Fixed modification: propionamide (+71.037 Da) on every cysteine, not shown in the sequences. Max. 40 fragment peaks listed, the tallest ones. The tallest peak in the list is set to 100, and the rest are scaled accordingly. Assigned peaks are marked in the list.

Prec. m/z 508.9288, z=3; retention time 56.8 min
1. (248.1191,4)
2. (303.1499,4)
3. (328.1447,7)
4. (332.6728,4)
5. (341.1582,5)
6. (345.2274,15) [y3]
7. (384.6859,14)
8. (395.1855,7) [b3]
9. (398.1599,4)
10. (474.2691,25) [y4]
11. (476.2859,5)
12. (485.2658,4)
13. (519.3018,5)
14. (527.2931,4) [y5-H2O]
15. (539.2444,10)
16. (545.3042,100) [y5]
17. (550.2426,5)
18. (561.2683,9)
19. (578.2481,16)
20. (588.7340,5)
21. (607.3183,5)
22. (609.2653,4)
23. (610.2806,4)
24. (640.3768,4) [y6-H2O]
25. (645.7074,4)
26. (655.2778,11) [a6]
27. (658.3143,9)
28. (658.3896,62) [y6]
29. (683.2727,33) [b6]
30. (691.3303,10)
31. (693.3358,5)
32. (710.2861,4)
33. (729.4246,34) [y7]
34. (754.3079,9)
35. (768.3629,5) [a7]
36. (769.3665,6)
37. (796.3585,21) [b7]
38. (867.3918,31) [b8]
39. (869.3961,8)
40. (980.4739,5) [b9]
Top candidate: AWHGGCLALAELGR, confident, 99%
Chemical formula: C67H105N21O18S | Calculated mass: 1523.7667 Da | Taxon: Homo sapiens | Precursor neutral mass: 1523.765 Da

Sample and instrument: Species of origin: Homo sapiens. Sample details: material: cerebral cortex; clinical group: chronic traumatic encephalopathy; extract: sarkosyl-insoluble fraction. Proteolysis was carried out with trypsin. The instrument used was timsTOF Pro.